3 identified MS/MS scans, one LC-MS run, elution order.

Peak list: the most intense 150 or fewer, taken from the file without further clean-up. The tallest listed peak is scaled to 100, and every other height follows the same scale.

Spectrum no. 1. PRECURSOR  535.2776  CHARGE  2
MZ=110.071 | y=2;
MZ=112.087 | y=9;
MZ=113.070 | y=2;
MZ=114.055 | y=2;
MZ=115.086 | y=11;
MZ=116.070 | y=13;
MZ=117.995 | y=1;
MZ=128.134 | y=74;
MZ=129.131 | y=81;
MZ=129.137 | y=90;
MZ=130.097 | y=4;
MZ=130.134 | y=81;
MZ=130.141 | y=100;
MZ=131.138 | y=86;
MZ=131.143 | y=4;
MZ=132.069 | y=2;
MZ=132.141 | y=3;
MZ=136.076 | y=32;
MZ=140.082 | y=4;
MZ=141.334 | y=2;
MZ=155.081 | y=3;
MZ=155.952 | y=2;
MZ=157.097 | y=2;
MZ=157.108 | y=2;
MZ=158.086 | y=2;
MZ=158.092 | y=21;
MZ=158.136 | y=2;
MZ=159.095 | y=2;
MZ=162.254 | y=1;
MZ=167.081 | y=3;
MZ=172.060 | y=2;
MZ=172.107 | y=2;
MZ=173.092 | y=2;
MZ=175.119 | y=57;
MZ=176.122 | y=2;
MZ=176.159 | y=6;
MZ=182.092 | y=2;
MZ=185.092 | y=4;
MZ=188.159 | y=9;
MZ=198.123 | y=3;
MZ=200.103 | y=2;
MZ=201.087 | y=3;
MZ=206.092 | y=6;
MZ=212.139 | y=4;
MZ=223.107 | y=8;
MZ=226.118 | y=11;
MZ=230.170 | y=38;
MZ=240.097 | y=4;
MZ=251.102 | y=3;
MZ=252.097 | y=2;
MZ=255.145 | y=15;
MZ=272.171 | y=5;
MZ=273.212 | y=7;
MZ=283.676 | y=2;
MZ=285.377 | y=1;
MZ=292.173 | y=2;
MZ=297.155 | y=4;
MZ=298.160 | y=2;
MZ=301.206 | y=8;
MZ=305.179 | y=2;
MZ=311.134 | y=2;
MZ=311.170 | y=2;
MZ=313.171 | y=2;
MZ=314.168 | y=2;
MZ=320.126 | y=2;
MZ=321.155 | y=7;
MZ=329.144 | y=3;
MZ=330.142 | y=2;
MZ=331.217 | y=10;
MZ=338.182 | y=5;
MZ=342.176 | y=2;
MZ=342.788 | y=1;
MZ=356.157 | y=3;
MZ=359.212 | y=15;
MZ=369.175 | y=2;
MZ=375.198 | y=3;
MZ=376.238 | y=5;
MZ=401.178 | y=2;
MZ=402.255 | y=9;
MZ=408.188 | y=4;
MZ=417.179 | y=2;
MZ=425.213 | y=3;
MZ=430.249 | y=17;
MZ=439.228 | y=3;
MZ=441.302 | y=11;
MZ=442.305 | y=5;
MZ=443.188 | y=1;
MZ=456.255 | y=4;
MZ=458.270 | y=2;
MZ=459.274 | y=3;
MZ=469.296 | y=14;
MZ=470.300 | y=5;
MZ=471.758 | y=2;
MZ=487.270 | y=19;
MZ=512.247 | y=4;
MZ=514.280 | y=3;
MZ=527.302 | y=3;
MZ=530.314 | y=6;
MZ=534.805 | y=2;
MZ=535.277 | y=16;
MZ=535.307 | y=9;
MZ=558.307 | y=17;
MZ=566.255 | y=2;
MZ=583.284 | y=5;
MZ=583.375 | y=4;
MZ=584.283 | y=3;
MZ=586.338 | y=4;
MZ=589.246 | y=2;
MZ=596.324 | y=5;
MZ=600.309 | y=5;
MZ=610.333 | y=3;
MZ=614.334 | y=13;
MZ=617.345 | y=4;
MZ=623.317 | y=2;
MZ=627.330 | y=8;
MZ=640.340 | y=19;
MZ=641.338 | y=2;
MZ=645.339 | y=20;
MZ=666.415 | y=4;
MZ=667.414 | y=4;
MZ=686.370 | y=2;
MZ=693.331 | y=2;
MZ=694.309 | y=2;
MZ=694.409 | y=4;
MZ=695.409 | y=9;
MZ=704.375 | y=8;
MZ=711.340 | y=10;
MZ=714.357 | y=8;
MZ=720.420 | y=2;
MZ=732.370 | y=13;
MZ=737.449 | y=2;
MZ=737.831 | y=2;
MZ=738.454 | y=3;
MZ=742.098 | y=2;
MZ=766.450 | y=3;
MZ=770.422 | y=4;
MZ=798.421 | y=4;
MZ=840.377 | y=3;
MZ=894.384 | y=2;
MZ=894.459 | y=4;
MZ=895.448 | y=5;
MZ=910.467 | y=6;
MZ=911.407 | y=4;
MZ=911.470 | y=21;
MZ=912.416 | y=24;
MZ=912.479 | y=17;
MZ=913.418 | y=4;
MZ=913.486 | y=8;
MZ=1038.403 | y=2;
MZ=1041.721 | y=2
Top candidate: [TMT6plex]-EQASSYR
Assignment confidence: 99%
Close rivals: none in contention
Error: +0.3 ppm
Share of listed intensity explained: 63%
Source protein: Desmoglein-3 (DSG3, P32926)
Organism: Homo sapiens
Ion assignments: immonium R-NH3 = 112.09, reporter = 128.13, reporter = 129.13, reporter = 129.14, reporter = 130.13, reporter = 130.14, reporter = 131.14, reporter = 131.14, reporter isotope = 132.14, immonium Y = 136.08, y1-H2O = 157.11, y1-NH3 = 158.09, y1-NH3 isotope = 159.10, y1 = 175.12, y1 isotope = 176.12, whole tag = 230.17, y2-NH3 = 321.16, a1 = 331.22, y2 = 338.18, b1 = 359.21, y3-NH3 = 408.19, y3 = 425.21, a2 = 459.27, b2 = 487.27, y4 = 512.25, a3 = 530.31, p 2+ = 535.28, b3 = 558.31, y5-NH3 = 566.26, y5 = 583.28, y5 isotope = 584.28, a4 = 617.35, b4-H2O = 627.33, b4 = 645.34, y6-H2O = 693.33, y6-NH3 = 694.31, a5 = 704.38, y6 = 711.34, b5-H2O = 714.36, b5 = 732.37

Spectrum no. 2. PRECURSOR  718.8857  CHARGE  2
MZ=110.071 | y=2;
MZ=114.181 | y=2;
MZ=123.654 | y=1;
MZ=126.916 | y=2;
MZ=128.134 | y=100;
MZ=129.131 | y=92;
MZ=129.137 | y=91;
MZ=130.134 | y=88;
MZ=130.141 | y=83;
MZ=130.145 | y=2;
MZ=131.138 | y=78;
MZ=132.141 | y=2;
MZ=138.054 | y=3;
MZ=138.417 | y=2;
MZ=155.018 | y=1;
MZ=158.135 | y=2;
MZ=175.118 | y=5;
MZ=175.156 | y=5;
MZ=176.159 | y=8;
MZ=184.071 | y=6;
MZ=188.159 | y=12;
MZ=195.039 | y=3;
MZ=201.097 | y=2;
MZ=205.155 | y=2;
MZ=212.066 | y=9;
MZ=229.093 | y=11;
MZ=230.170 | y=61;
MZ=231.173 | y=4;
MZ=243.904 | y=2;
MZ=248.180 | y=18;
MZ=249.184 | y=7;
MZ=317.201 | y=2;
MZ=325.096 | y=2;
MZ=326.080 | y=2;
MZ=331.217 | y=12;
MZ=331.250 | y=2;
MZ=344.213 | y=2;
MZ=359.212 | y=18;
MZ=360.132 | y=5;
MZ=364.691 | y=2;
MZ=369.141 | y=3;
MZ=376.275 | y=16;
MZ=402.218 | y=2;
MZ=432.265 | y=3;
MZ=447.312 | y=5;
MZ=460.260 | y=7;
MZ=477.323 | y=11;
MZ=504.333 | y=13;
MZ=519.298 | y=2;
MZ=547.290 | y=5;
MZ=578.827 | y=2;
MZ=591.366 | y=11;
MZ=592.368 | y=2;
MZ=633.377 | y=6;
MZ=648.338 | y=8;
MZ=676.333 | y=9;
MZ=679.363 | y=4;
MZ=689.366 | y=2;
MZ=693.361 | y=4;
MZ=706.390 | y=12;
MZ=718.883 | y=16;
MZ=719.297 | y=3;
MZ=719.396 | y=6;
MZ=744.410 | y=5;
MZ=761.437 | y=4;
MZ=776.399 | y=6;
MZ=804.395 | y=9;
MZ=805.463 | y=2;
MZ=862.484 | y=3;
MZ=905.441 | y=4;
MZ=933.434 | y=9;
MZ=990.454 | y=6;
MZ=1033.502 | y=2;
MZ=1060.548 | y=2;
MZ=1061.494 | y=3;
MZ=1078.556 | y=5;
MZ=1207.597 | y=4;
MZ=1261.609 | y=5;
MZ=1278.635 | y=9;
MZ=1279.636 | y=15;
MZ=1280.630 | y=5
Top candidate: [TMT6plex]-ETSEQEGAK[TMT6plex]
Assignment confidence: 99%
Close rivals: none in contention
Error: +0.6 ppm
Share of listed intensity explained: 77%
Source protein: Zinc finger protein 292 (ZNF292, O60281)
Organism: Homo sapiens
Ion assignments: reporter = 128.13, reporter = 129.13, reporter = 129.14, reporter = 130.13, reporter = 130.14, reporter = 130.15, reporter = 131.14, reporter isotope = 132.14, whole tag = 230.17, whole tag isotope = 231.17, a1 = 331.22, b1 = 359.21, y1 = 376.28, a2 = 432.27, y2 = 447.31, b2 = 460.26, y3 = 504.33, a3 = 519.30, b3 = 547.29, y4 = 633.38, a4 = 648.34, b4 = 676.33, p 2+ = 718.88, y5-NH3 = 744.41, y5 = 761.44, a5 = 776.40, b5 = 804.40, a6 = 905.44, b6 = 933.43, b7 = 990.45, a8 = 1033.50, y8-H2O = 1060.55, b8 = 1061.49, y8 = 1078.56

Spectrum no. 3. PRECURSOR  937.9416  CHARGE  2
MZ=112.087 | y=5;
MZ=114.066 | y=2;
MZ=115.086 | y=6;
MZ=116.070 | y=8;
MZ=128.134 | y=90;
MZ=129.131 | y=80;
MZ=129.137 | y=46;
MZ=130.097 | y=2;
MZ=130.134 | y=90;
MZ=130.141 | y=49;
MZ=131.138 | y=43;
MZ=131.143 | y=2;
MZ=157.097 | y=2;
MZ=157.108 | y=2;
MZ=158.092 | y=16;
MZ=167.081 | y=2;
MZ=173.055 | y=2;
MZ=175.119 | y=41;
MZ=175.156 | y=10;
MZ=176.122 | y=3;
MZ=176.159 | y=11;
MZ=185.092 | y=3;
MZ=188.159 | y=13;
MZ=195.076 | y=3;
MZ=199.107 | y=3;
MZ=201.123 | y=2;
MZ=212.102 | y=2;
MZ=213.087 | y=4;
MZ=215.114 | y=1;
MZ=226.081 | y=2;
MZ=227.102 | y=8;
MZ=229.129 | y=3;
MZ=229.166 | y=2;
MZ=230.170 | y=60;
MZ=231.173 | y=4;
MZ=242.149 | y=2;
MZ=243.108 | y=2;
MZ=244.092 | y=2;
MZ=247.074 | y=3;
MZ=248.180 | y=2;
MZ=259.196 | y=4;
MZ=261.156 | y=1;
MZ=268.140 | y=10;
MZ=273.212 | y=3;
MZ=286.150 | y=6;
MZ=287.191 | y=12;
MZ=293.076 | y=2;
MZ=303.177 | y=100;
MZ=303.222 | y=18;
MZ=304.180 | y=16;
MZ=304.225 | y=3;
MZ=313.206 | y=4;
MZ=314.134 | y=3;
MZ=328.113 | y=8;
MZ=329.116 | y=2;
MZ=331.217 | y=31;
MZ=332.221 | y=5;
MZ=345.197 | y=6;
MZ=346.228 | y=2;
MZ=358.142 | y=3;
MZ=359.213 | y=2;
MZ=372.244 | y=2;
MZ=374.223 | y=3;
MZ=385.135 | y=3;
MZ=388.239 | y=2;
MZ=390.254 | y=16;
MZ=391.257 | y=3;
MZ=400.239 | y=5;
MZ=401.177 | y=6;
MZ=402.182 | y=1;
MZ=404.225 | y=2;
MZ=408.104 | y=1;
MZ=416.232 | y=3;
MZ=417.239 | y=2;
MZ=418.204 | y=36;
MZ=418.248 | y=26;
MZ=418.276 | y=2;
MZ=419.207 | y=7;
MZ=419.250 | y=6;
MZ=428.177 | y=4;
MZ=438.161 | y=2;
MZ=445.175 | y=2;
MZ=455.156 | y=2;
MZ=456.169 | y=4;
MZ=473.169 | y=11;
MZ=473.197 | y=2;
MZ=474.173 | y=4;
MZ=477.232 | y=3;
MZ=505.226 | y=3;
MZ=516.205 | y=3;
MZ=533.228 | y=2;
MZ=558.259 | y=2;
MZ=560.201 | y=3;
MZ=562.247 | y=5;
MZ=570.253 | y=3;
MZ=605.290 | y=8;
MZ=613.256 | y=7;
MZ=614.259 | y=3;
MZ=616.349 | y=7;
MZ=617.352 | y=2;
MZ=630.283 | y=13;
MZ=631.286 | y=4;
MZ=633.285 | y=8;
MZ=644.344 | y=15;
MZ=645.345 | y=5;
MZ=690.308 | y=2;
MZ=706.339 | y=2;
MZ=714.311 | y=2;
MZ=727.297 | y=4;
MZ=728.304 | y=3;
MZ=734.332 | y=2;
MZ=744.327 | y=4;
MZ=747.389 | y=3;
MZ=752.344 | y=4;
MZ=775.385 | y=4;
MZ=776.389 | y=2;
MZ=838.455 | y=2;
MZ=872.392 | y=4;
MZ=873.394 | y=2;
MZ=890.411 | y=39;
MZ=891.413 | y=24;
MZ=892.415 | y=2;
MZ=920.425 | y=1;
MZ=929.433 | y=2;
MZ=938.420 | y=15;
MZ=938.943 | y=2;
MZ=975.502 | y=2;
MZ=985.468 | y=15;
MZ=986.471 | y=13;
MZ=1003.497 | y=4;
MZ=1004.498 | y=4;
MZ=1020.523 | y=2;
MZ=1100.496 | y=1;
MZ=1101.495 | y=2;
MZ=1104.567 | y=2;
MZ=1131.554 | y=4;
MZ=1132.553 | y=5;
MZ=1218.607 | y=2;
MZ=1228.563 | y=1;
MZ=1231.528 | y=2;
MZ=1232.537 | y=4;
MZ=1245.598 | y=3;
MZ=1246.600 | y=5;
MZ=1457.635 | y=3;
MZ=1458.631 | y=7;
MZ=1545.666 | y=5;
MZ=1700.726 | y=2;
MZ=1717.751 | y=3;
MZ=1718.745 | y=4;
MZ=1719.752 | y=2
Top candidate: [TMT6plex]-TSPEMDIQNPDDGAR
Assignment confidence: 99%
Close rivals: none in contention
Error: +0.4 ppm
Share of listed intensity explained: 82%
Source protein: Proliferation marker protein Ki-67 (MKI67, P46013)
Organism: Homo sapiens
Ion assignments: immonium R-NH3 = 112.09, reporter = 128.13, reporter = 129.13, reporter = 129.14, reporter = 130.13, reporter = 130.14, reporter = 131.14, reporter = 131.14, internal SP-CO = 157.10, y1-H2O = 157.11, y1-NH3 = 158.09, internal SP-H2O = 167.08, internal DG = 173.06, y1 = 175.12, y1 isotope = 176.12, internal SP = 185.09, internal PE-CO = 199.11, internal NP = 212.10, internal PD = 213.09, internal QN-CO = 215.11, internal PE = 227.10, y2-NH3 = 229.13, whole tag = 230.17, whole tag isotope = 231.17, internal IQ = 242.15, internal QN = 243.11, internal DGA = 244.09, internal MD = 247.07, y3-NH3 = 286.15, y3 = 303.18, a1 = 303.22, y3 isotope = 304.18, a1 isotope = 304.23, internal SPE = 314.13, internal PDD = 328.11, internal PDD isotope = 329.12, b1 = 331.22, b1 isotope = 332.22, internal PEM = 358.14, internal PDDG = 385.14, a2 = 390.25, a2 isotope = 391.26, b2-H2O = 400.24, y4-NH3 = 401.18, y4-NH3 isotope = 402.18, y4 = 418.20, b2 = 418.25, y4 isotope = 419.21, b2 isotope = 419.25, internal SPEM = 445.18, internal PDDGA = 456.17, internal PEMD = 473.17, internal PEMD isotope = 474.17, y5-NH3 = 516.21, y5 = 533.23, y6-NH3 = 613.26, y6-NH3 isotope = 614.26, a4 = 616.35, a4 isotope = 617.35, y6 = 630.28, y6 isotope = 631.29, b4 = 644.34, b4 isotope = 645.35, internal PEMDIQ = 714.31, y7-NH3 = 727.30, y7-NH3 isotope = 728.30, y7 = 744.33, a5 = 747.39, b5 = 775.39, b5 isotope = 776.39, y8 = 872.39, y8 isotope = 873.39, b6 = 890.41, b6 isotope = 891.41, b6 2nd isotope = 892.42, p-NH3 2+ = 929.43, a7 = 975.50, y9 = 985.47, y9 isotope = 986.47, b7 = 1003.50, b7 isotope = 1004.50, y10 = 1100.50, b8 = 1131.55, b9-NH3 = 1228.56, y11 = 1231.53, b9 = 1245.60, b9 isotope = 1246.60, y13 = 1457.64

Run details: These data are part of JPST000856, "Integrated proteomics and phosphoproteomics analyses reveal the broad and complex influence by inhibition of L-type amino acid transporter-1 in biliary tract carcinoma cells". organism=Homo sapiens. Four biliary tract cancer cell lines were treated with the LAT1-specific inhibitor JPH203 to examine changes in protein expression and phosphorylation signalling. Treated and control samples of each cell line were labelled with tandem mass tags and analysed as whole proteome and as IMAC-enriched phosphoproteome, each labelled set split into several fractions. Sample conditions: strain: KKU-213; material: biliary tract cancer cells; extract: whole proteome. Protein digestion was performed with trypsin. The mass spectrometer used for acquisition was Q Exactive.